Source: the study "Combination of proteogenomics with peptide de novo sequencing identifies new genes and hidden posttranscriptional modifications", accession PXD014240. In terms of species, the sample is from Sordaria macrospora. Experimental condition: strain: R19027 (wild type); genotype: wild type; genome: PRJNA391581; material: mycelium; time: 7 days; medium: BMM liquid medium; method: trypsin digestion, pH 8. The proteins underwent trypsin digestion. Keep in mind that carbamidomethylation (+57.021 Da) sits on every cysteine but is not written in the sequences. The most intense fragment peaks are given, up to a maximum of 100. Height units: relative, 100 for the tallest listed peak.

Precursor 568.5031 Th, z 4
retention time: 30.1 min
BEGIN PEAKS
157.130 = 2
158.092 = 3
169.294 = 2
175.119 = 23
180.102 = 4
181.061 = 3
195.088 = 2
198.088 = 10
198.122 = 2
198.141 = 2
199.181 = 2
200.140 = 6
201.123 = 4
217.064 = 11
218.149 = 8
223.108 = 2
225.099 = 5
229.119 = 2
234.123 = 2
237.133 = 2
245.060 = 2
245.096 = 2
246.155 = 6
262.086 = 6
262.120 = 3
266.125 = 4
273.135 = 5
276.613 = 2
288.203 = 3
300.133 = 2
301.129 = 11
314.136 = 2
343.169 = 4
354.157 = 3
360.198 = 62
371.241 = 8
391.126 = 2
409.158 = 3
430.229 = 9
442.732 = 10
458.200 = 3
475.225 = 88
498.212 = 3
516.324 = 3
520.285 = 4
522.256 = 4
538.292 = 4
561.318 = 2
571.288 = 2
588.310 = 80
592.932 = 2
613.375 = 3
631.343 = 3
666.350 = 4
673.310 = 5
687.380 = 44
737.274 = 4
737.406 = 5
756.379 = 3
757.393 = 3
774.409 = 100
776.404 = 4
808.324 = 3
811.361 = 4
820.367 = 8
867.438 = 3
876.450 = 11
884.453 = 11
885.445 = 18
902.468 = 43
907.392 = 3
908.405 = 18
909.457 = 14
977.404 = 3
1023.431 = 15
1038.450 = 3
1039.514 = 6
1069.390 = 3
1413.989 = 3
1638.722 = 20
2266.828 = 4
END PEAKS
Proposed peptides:
1. M[+15.9949]NFSHGSYEYHQSVIDNAR | very strong
Modified residues: oxidation on M1
Chemical formula: C97H139N29O33S
Monoisotopic mass: 2269.9811 Da
Matched intensity: 71%
Bond coverage: 12 of 18
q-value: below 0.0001
Protein match: Pyruvate kinase (SMACR_04927, A0A8S8ZME6)
Position in protein: 63-81
Order not shown by the fragments: M1-N2, S4-E9
Ions assigned: 158.092 -> y1-NH3 | 175.119 -> y1 | 195.088 -> int(HG) | 198.088 -> b2-CH4SO | 201.123 -> int(ID-CO) | 225.099 -> int(SH) | 229.119 -> int(ID) | 234.123 -> int(NF-CO) | 245.060 -> b2-NH3 | 246.155 -> y2 | 262.086 -> b2 | 262.120 -> int(NF) | 266.125 -> int(HQ) | 273.135 -> int(YH-CO) | 301.129 -> int(YH) | 343.169 -> y3-NH3 | 360.198 -> y3 | 409.158 -> b3 | 442.732 -> y8-H2O++ | 458.200 -> y4-NH3 | 475.225 -> y4 | 571.288 -> y5-NH3 | 588.310 -> y5 | 687.380 -> y6 | 757.393 -> y7-NH3 | 774.409 -> y7 | 811.361 -> y14-NH3++ | 884.453 -> y8-H2O | 885.445 -> y8-NH3 | 902.468 -> y8 | 1039.514 -> y9 | 1069.390 -> b9